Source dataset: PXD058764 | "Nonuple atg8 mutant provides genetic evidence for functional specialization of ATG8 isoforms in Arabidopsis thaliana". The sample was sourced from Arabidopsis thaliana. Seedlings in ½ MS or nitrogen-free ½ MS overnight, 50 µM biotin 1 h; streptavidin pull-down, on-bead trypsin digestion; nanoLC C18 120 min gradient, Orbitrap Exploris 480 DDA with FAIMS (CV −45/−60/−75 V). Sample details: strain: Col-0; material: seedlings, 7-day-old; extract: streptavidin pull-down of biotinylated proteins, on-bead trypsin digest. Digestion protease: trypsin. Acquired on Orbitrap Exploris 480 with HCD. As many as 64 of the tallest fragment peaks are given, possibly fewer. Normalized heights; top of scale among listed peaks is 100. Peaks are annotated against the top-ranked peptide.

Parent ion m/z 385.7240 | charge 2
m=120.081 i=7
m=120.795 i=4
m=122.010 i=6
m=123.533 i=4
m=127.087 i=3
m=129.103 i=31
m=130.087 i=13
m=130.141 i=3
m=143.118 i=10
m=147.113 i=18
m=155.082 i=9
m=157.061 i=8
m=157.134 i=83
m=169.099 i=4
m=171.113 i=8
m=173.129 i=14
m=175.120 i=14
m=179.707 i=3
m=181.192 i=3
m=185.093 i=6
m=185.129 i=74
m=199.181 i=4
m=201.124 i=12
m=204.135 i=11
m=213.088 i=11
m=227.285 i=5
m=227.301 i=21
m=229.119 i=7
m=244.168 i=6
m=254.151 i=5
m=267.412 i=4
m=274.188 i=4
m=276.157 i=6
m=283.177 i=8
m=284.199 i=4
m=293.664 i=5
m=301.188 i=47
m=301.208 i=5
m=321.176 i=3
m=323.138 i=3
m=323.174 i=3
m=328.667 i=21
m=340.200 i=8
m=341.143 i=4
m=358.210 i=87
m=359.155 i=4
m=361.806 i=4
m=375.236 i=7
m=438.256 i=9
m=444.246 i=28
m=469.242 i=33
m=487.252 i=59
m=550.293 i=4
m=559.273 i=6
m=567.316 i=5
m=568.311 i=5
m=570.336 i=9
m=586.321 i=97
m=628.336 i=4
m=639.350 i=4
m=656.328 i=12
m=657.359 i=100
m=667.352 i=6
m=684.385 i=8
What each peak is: [(147.113, "y1"), (204.135, "y2"), (301.188, "y3"), (358.210, "y4"), (487.252, "y5"), (586.321, "y6"), (293.664, "y6(2+)"), (657.359, "y7"), (185.129, "b2"), (284.199, "b3"), (567.316, "b6"), (129.103, "y1-H2O"), (130.087, "y1-NH3"), (283.177, "y3-H2O"), (340.200, "y4-H2O"), (469.242, "y5-H2O"), (568.311, "y6-H2O"), (639.350, "y7-H2O"), (157.134, "a2"), (127.087, "internal GP-CO"), (143.118, "internal AV-CO"), (155.082, "internal GP"), (171.113, "internal AV"), (201.124, "internal VE-CO"), (229.119, "internal VE")]
Sequence: LAVEGPGK (very high)
PTMs: none | Molecular formula: C34H59N9O11 | Precursor mass error: +0.1 ppm | Matched intensity: 73% | Backbone bonds with an ion: 7 of 7 | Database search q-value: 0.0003 | Observed mass: 769.433 Da | Stretches of unproven order: none